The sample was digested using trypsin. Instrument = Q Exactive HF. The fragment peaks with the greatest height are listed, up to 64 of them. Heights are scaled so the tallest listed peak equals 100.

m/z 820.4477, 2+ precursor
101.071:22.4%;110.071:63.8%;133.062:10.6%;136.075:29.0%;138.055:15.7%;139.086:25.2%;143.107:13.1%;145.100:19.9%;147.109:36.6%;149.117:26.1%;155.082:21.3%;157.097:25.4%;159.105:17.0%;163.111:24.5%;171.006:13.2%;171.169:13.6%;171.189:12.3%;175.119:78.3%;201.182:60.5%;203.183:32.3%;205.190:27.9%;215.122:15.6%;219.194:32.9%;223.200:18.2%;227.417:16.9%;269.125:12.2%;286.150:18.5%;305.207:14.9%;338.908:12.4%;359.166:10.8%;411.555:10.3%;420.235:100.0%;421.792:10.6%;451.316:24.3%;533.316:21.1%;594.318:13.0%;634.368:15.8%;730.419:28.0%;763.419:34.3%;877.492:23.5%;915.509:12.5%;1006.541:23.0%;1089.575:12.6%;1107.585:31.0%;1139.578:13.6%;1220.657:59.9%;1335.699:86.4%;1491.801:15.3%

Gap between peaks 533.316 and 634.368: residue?
Here the gap is 101.052, a match for threonine (T) with its residue mass of 101.048.

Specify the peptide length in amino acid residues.
11 residues.

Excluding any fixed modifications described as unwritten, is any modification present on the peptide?
Yes. Reportable: an iTRAQ 8-plex tag on the N-terminus.

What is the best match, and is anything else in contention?
1. [+304.2054]-DLTEFTQVVQR, 99%

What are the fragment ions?
175.12 is y1; 730.42 is y6; 877.49 is y7; 1006.54 is y8; 1107.59 is y9; 1220.66 is y10; 420.24 is b1; 533.32 is b2; 634.37 is b3; 763.42 is b4; 1139.58 is b7; 286.15 is y2-NH3; 1089.58 is y9-H2O; 101.07 is immonium Q

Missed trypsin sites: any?
None were missed.